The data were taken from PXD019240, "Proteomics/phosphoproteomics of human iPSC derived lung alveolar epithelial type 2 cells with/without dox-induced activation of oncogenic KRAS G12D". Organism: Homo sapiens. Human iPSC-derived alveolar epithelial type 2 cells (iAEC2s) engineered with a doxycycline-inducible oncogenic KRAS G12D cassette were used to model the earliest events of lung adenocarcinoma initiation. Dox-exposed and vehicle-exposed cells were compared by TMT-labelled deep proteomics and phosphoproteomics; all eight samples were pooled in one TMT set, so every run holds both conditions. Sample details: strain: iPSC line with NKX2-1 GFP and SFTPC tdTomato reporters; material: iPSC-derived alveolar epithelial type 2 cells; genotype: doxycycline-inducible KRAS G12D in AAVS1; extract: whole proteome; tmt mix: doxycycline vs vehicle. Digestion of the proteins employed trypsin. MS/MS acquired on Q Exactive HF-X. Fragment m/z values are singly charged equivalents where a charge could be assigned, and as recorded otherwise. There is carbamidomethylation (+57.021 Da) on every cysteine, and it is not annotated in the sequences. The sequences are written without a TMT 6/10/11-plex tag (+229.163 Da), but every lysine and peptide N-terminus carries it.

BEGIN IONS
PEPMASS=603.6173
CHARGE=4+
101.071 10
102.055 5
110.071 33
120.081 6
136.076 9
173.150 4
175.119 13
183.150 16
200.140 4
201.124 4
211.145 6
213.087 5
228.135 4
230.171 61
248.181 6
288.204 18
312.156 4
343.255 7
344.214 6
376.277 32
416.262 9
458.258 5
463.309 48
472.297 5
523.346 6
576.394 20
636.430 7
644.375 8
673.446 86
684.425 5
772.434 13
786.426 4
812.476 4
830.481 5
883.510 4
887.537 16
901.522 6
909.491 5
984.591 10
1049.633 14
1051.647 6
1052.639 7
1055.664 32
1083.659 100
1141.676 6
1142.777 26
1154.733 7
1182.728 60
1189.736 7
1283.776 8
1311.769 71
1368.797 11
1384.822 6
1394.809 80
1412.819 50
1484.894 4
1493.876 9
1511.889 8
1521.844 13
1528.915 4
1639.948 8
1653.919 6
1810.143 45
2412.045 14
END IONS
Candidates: {"KENGPVVETVQVPLSK": "99%"}
Mass error: -0.1 ppm; Backbone bonds with an ion: 12 of 15; From protein: Polyribonucleotide nucleotidyltransferase 1, mitochondrial (PNPT1, Q8TCS8); Protein's organism: Homo sapiens; Observed mass: 2410.440 Da
Peak assignments: 376.277 = y1; 463.309 = y2; 576.394 = y3; 673.446 = y4; 887.537 = b4; 984.591 = b5; 1083.659 = b6; 1182.728 = b7; 1311.769 = b8; 1412.819 = b9; 1511.889 = b10; 1639.948 = b11; 1394.809 = b9-H2O; 1493.876 = b10-H2O; 1055.664 = a6; 1154.733 = a7; 1283.776 = a8; 1384.822 = a9; 183.150 = internal PL-CO; 200.140 = internal VQ-CO; 201.124 = internal TV; 211.145 = internal PL; 228.135 = internal VQ; 101.071 = imm. Q; 102.055 = imm. E; 230.171 = intact tag